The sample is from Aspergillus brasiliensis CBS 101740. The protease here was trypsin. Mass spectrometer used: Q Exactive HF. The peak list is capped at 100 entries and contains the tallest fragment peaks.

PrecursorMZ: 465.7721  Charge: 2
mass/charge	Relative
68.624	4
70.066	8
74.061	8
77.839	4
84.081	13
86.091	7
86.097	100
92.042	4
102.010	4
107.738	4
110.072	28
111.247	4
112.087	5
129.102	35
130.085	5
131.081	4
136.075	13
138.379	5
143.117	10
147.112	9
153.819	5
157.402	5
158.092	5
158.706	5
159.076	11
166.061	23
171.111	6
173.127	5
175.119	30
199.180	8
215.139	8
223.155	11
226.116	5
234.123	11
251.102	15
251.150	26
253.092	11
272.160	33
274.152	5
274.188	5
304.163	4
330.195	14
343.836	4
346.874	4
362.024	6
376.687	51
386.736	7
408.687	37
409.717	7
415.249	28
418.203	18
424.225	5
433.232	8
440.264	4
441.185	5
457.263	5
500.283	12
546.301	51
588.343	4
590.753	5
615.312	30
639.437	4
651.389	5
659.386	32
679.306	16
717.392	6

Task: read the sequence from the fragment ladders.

The precursor sits at m/z 465.7721 with charge 2+, so the neutral mass is 929.530 Da.

From a start of water plus a proton (19.018), the y ions read from the C-terminal end:
y1 175.119: +156.101 = R
y2 304.163: +129.044 = E
y3 418.203: +114.040 = N
y4 546.301: +128.098 = K
y5 659.386: +113.085 = L/I
Remainder from the last y ion to MH+: 271.15 = an unresolved gap

b series, reading in from the N-terminus, initial value a proton (1.007):
b2 159.076: +158.069 = a gap that could be A + S, or G + T
b3 272.160: +113.084 = L/I

So far the sequence reads [158.069 Da]LLKNER, with masses in place of the unread parts. Mass does not tell L from I, so L stands for either.

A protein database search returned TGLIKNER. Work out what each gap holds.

The gap of 158.069 is TG, calculated 158.069.
Calculated mass 929.529 Da; observed 929.530 Da.

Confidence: 0.99
Annotated peaks:
74.061 → a_1
84.081 → imm. K-NH3
86.097 → imm. L/I
112.087 → imm. R-NH3
131.081 → a_2
158.092 → y_1-NH3
159.076 → b_2
175.119 → y_1
272.160 → b_3
304.163 → y_2
330.195 → y_5^2
386.736 → y_6^2
415.249 → y_7^2
418.203 → y_3
457.263 → prec-NH3^2
546.301 → y_4
659.386 → y_5